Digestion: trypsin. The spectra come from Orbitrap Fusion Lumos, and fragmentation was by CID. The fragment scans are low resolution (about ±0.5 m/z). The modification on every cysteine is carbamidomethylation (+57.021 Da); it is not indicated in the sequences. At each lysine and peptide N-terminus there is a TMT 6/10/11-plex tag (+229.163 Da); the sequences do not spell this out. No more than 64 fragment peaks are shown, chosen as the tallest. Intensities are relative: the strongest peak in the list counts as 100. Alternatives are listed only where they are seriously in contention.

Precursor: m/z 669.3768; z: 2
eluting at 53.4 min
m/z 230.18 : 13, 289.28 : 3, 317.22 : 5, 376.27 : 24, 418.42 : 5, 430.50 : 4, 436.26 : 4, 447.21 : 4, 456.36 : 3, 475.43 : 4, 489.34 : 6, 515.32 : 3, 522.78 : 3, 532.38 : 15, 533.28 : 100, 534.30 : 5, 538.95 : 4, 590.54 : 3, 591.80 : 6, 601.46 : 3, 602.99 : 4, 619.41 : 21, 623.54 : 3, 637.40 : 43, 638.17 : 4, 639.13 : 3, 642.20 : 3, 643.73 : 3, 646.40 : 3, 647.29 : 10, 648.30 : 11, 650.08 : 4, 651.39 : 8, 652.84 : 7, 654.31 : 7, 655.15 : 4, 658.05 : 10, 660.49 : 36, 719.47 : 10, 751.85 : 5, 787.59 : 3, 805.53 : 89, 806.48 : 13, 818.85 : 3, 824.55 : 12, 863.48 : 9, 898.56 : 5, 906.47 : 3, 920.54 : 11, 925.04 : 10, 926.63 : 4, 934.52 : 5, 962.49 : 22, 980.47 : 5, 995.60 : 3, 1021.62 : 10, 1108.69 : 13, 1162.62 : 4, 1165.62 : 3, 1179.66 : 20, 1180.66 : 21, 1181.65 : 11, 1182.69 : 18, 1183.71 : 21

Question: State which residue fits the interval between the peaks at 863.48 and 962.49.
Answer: Gap: 99.01 | Match: valine (V) | Residue mass: 99.07

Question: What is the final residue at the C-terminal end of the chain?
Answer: K, lysine.

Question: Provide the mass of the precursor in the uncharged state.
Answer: 1336.739 Da, which is the difference m/z − 1.00728 multiplied by 2.

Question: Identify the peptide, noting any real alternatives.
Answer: STDWSGVK
Certainty: near certain, 99%

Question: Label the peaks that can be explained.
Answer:
b3+	533.28
y5+	805.53
precursor-H2O++	660.49
y1+	376.27
b7+	962.49
y4+	619.41
y3+	532.38
y6+	920.54
y7+	1021.62
b4+	719.47
b6+	863.48
b1+	317.22
a7+	934.52
b2+	418.42
b3+ isotope	534.30
y2+	475.43
y4-H2O+	601.46
y5-H2O+	787.59
a1+	289.28
b3-H2O+	515.32

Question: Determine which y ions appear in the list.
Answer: y1, y2, y3, y4, y5, y6 and y7.